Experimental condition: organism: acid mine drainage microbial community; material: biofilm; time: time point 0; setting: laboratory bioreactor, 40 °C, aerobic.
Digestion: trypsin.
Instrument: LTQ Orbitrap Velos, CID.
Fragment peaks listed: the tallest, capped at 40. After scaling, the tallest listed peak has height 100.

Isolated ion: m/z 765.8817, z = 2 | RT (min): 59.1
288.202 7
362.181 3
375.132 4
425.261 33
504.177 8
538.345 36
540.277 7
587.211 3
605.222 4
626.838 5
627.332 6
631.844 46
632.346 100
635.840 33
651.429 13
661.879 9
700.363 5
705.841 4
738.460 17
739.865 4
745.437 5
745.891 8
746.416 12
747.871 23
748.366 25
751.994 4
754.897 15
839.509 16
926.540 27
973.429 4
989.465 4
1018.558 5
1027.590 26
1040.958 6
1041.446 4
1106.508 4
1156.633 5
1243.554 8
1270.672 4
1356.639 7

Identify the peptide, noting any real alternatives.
{"MENQ(+0.98)TSTSLLHIR": "secure, 99%"}

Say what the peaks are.
288.202: y2; 375.132: b3; 425.261: y3; 504.177: b4; 538.345: y4; 587.211: b5-H2O; 605.222: b5; 626.838: y11-H2O^2; 627.332: y11-NH3^2; 635.840: y11^2; 651.429: y5; 700.363: y12^2; 738.460: y6; 839.509: y7; 926.540: y8; 1027.590: y9; 1106.508: b10; 1156.633: y10; 1243.554: b11; 1270.672: y11; 1356.639: b12

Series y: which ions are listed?
y2, y3, y4, y5, y6, y7, y8, y9, y10, y11 and y12.

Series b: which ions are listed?
b3, b4, b5, b10, b11 and b12.

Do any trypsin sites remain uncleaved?
No, none.